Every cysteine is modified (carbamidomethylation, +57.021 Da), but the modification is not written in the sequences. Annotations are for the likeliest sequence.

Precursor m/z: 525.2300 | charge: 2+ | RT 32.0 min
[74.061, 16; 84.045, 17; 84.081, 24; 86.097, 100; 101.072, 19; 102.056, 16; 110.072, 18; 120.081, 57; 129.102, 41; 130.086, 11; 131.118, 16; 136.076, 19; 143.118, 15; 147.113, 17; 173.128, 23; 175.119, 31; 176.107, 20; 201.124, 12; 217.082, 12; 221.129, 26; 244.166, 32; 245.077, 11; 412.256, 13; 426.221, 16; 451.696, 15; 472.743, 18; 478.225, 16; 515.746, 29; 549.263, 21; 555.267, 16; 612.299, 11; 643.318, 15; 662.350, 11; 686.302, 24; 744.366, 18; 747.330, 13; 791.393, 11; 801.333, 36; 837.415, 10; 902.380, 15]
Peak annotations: 175.119 (y(1) +R), 426.221 (y(3) +HN), 555.267 (y(4) +E), 686.302 (y(5) +M), 801.333 (y(6) +D), 902.380 (y(7) +T), 451.696 (y(7)^2), 221.129 (a(2)), 74.061 (immonium T), 84.045 (immonium E-H2O), 102.056 (immonium E), 110.072 (immonium H), 120.081 (immonium F)
Likeliest peptide: FTDMEHNR (confidence 0.99)
Mass error: +5.5 ppm
Intensity explained: 35%
Protein: Fatty acid synthase (FASN, P49327)
Measured neutral mass: 1048.445 Da
Cleavage: one end was not made by the enzyme
Residues the ladder does not order: H6-N7

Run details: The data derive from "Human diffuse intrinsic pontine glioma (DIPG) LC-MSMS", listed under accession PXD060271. The material is from Homo sapiens. Experimental condition: material: cells; extract: anti-Flag immunoprecipitation. The protease used was trypsin. Instrument and fragmentation method: Q Exactive HF, HCD.